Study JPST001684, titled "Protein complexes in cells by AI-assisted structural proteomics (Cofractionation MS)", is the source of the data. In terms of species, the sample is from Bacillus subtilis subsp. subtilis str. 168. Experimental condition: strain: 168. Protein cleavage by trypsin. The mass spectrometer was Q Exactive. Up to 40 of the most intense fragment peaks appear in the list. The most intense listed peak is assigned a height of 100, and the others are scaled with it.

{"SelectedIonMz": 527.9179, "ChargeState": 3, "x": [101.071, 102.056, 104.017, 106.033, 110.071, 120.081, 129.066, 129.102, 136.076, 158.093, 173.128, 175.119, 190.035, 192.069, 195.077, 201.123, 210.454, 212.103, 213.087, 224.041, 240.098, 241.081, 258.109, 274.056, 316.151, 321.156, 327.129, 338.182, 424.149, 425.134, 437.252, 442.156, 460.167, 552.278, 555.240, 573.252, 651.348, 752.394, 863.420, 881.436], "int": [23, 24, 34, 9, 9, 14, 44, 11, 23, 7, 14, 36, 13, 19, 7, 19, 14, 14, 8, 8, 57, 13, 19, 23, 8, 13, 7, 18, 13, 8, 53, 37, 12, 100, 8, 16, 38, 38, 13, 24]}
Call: EQSDIQETVDVYR [almost certain, 99%]
Modifications: none
Theoretical neutral mass: 1580.7318 Da
Bonds covered: 10 of 12
Protein match: Peptide chain release factor 1 (prfA, P45872)
Location: 37-49
Neutral mass: 1580.732 Da
Order not fixed by the main ion series: E1-Q2, S3-D4
Peak identities: y4 at 552.278; b2-H2O at 240.098; y3 at 437.252; y5 at 651.348; y6 at 752.394; b4-H2O at 442.156; y1 at 175.119; y7 at 881.436; a1 at 102.056; imm(Q) at 101.071; imm(Y) at 136.076; b2 at 258.109; int TV at 201.123; y2 at 338.182; b5 at 573.252; int TV-CO at 173.128; y2-NH3 at 321.156; b2-NH3 at 241.081; y7-H2O at 863.420; b4 at 460.167; int SDI at 316.151; b5-H2O at 555.240; b3-H2O at 327.129; y1-NH3 at 158.093